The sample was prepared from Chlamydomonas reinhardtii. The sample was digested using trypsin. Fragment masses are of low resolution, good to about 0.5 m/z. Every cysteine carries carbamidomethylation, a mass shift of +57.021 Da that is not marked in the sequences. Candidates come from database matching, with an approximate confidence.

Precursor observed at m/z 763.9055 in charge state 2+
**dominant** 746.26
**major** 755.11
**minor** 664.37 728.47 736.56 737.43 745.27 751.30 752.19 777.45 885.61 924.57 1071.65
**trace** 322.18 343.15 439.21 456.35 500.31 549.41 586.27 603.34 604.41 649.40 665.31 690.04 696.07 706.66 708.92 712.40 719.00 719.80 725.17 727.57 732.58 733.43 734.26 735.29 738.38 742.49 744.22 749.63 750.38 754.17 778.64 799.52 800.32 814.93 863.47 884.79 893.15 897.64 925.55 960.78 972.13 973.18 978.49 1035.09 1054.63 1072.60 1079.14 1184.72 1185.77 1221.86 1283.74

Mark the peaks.
322.18 → y2
549.41 → y4
664.37 → y5
777.45 → y6
924.57 → y7
1071.65 → y8
1184.72 → y9
1283.74 → y10
343.15 → b3
456.35 → b4
603.34 → b5
750.38 → b6
863.47 → b7
978.49 → b8
1054.63 → y8-NH3
439.21 → b4-NH3
586.27 → b5-NH3
755.11 → prec-H2O++
665.31 → y5 M+1
778.64 → y6 M+1
925.55 → y7 M+1
1072.60 → y8 M+1
1185.77 → y9 M+1

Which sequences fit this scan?
QDVLFFIDNIFR (almost certain)

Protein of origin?
ATP synthase subunit beta, chloroplastic (atpB, P06541), residues 256 to 267; number of other genes with the same peptide: 7.